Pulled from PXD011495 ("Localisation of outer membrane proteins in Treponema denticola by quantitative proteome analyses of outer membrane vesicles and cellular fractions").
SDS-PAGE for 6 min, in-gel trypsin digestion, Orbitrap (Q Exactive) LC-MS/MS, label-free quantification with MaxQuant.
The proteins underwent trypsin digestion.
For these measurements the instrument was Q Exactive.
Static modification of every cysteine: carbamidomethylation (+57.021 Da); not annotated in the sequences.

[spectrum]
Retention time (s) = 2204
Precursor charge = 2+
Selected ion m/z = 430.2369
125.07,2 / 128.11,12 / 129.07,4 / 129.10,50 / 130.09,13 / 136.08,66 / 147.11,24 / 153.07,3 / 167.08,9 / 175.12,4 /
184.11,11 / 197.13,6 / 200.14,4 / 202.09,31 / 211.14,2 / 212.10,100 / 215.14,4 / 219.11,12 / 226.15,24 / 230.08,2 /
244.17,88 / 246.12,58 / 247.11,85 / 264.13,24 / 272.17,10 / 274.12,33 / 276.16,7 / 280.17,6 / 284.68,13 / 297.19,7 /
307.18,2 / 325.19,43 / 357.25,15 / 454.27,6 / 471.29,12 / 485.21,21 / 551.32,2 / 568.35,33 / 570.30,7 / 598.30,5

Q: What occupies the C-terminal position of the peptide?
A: K, lysine.

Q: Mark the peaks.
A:
- 129.10: y1-H2O+
- 130.09: y1-NH3+
- 136.08: immonium Y
- 147.11: y1+
- 184.11: int PN-CO
- 211.14: int LP
- 212.10: int PN
- 226.15: y2-H2O+
- 244.17: y2+
- 264.13: a2+
- 274.12: b2-H2O+
- 276.16: y5-NH3++
- 284.68: y5++
- 325.19: int PNL
- 357.25: y3+
- 454.27: y4-NH3+
- 471.29: y4+
- 485.21: b4-H2O+
- 551.32: y5-NH3+
- 568.35: y5+
- 598.30: b5-H2O+

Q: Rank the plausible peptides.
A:
- QYPNLPK (99%)

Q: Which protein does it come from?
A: Glycine reductase complex proprotein GrdE2 (grdE-2, Q73KU7), residues 191 to 197.

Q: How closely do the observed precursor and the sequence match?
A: -0.8 ppm, based on a calculated m/z of 430.2373.

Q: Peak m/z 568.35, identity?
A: The identity of the m/z 568.35 peak is y5+: the last 5 residues (PNLPK), charge 1+.